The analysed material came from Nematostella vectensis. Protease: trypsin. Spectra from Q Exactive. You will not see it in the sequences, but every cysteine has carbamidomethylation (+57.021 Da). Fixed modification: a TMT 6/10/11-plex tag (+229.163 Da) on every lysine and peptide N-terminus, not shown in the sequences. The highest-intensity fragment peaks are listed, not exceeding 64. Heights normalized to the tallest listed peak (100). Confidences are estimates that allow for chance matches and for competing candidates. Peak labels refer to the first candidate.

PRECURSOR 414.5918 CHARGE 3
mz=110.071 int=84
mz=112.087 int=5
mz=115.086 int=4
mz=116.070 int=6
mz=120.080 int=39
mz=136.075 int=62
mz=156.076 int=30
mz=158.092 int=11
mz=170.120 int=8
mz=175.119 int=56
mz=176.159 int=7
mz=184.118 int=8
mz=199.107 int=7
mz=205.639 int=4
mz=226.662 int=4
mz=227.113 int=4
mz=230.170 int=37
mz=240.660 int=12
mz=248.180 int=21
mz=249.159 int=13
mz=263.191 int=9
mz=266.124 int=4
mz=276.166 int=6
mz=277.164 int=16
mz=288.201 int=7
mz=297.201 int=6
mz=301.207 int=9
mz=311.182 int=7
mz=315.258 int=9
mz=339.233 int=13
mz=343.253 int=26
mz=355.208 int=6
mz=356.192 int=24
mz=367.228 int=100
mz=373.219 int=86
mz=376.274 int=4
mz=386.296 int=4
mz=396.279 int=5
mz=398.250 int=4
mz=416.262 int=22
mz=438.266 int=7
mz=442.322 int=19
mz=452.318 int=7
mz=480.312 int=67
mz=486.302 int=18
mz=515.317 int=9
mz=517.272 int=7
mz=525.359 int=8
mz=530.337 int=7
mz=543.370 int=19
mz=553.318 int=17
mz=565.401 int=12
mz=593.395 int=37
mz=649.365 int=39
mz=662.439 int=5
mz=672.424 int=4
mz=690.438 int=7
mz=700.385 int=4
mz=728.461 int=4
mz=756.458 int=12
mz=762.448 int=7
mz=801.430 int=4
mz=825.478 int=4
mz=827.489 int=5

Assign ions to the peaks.
367.228 b1; 373.219 y3; 110.071 Imm-H; 480.312 b2; 136.075 Imm-Y; 175.119 y1; 649.365 y5; 593.395 b3; 230.170 whole tag; 356.192 y3-NH3; 486.302 y4; 339.233 a1; 565.401 a3; 756.458 b4; 240.660 b2++; 158.092 y1-NH3; 184.118 b1++; 762.448 y6; 438.266 y7++; 199.107 int(PT); 452.318 a2; 276.166 y2; 355.208 y3-H2O; 297.201 b3++; 112.087 Imm-R-NH3; 728.461 a4

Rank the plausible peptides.
HILYIPTR
Estimated probability: 0.99
Other candidates: n/a